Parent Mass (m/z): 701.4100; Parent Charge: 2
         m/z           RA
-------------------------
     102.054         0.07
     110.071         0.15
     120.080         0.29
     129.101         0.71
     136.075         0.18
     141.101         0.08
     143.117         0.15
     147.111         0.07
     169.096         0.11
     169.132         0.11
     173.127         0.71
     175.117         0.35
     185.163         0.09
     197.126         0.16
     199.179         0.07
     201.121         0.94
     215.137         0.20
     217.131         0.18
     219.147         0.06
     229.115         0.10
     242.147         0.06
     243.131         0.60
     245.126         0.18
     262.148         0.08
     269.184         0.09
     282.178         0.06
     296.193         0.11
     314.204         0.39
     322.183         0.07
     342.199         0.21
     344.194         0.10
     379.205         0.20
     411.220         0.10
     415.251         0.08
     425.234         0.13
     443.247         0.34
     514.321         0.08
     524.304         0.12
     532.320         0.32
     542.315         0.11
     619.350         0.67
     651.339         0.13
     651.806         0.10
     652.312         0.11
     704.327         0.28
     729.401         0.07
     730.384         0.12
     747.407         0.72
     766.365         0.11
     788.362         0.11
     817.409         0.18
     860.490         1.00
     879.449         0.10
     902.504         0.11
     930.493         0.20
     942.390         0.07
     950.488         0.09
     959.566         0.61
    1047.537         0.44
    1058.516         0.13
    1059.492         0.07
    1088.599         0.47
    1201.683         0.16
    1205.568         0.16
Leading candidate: SLLEVLQSPLFR
Assignment confidence: 0.99
Modifications: none | Elemental formula: C65H108N16O18 | Matched intensity: 63% | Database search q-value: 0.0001 | Observed mass: 1400.805 Da | Order taken from the database: S1-L2, P9-L10
Identified fragments: {"y7": 860.490, "b2": 201.121, "y6": 747.407, "a2": 173.127, "y5": 619.350, "y8": 959.566, "internal LE": 243.131, "y9": 1088.599, "b3": 314.204, "y1": 175.117, "b4": 443.247, "y4": 532.320, "F immonium": 120.080, "internal LEV": 342.199, "internal LE-CO": 215.137, "y10": 1201.683, "b4-H2O": 425.234, "y6-NH3": 730.384, "b5-H2O": 524.304, "b3-H2O": 296.193, "b5": 542.315, "internal EV": 229.115, "a5": 514.321, "a4": 415.251, "y6-H2O": 729.401, "E immonium": 102.054, "y2": 322.183, "internal LQ": 242.147}
Likely also present: FRGDLDLLKPALDFLESR, 3+, precursor 702.39. Ions: y2 262.148, y5 651.339, b6 704.327, y6 766.365, b7 817.409, y7 879.449, b8 930.493, y8 950.488, y9 1047.537

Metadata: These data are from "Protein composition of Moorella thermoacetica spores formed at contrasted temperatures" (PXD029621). Sample: Moorella thermoacetica ATCC 39073. Protein cleavage by trypsin. Instrument and fragmentation method: Exactive Plus, HCD.